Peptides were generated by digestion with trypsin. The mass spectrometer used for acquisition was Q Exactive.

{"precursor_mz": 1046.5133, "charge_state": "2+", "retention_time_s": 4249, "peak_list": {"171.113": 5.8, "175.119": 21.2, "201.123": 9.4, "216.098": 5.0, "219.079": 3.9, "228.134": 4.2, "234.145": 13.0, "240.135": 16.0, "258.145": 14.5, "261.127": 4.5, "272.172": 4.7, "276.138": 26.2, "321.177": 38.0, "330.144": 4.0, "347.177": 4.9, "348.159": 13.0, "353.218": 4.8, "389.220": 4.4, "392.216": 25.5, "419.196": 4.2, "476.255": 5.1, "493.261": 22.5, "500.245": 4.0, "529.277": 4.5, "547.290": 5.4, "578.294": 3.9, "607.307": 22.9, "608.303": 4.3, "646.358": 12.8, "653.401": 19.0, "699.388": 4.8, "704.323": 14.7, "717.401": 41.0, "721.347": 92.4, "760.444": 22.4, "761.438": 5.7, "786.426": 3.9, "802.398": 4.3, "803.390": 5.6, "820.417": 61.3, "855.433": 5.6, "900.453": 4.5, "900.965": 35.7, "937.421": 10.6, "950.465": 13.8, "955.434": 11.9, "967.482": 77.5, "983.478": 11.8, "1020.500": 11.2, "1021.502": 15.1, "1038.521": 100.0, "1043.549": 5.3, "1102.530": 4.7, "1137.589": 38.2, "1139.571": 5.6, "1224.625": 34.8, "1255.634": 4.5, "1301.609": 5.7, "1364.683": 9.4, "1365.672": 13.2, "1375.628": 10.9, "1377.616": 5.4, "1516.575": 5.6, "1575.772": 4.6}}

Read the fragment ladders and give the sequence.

Neutral precursor mass: 2091.012 Da, from m/z 1046.5133 at charge 2+.

Take water plus a proton (19.018) as the start and read the y series from the C-terminus:
y2 234.145: +215.127 = a gap consistent with K + S
y3 321.177: +87.032 = S
y4 392.216: +71.039 = A
y5 493.261: +101.045 = T
y6 607.307: +114.046 = N
y7 721.347: +114.040 = N
y8 820.417: +99.070 = V
y9 967.482: +147.065 = F
y10 1038.521: +71.039 = A
y11 1137.589: +99.068 = V
y12 1224.625: +87.036 = S
y13 1375.628: +151.003 = C(+47.98)
Difference between MH+ and the last y ion: 716.39 = an unassigned stretch

b-ion ladder, read starting at the N-terminus, from a single proton (1.007):
b2 171.113: +170.106 = a gap consistent with A + V, or G + L/I
b3 258.145: +87.032 = S
b 646.358: +388.213 = an unassigned stretch
b 717.401: +71.043 = A
b 955.434: +238.033 = an unassigned stretch

Putting the steps together: {170.106}S{388.213}AC[+47.9847]SVAFVNNTAS{215.127}. This is not a full sequence.

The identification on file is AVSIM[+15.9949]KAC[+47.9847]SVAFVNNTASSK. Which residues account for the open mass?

The gap of 170.106 is AV, calculated 170.106.
The gap of 388.213 is IM[+15.9949]K, calculated 388.214.
The gap of 215.127 is SK, calculated 215.127.
Peptide mass: 2090.998 Da (calculated).

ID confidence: 0.90
Fragment matches: 1038.521 y(10) | 721.347 y(7) | 967.482 y(9) | 820.417 y(8) | 717.401 b(7) | 1137.589 y(11) | 321.177 y(3) | 1224.625 y(12) | 276.138 M[+15.9949]K internal | 392.216 y(4) | 607.307 y(6) | 493.261 y(5) | 653.401 b(7)-CH4SO | 240.135 b(3)-H2O | 1021.502 y(10)-NH3 | 704.323 y(7)-NH3 | 258.145 b(3) | 950.465 y(9)-NH3 | 348.159 SIM[+15.9949] internal | 234.145 y(2) | 646.358 b(6) | 955.434 b(9) | 1020.500 y(10)-H2O | 1375.628 y(13) | 937.421 b(9)-H2O | 201.123 SI internal | 171.113 b(2) | 803.390 y(8)-NH3 | 476.255 SIM[+15.9949]K internal | 216.098 NT internal | 347.177 M[+15.9949]KA internal | 353.218 b(4)-H2O | 699.388 b(7)-H2O | 261.127 IM[+15.9949] internal | 389.220 IM[+15.9949]K internal | 802.398 y(8)-H2O | 330.144 NNT internal